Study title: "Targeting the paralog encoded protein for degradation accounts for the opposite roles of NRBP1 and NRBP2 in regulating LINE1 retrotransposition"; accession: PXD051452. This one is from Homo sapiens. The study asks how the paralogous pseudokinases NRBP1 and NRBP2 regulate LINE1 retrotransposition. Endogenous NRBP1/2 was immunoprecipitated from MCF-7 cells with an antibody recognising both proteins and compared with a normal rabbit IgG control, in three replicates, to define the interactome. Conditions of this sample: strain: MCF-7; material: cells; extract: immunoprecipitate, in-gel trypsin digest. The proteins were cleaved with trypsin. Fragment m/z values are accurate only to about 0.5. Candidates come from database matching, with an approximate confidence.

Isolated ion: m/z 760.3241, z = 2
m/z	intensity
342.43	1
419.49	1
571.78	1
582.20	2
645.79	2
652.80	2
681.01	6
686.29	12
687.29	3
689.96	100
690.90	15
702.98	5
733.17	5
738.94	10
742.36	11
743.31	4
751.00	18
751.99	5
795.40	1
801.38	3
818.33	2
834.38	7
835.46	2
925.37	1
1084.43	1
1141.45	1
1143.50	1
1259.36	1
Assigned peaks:
- y13-H2O++, 681.01
- y6, 686.29
- y6 iso1, 687.29
- y13++, 689.96
- p-H2O++, 751.00
- y7, 801.38
- b8, 834.38
- b8 iso1, 835.46
Candidates: {"(+26)-DGYGGSRDSYSSSR": "about even, 40%"}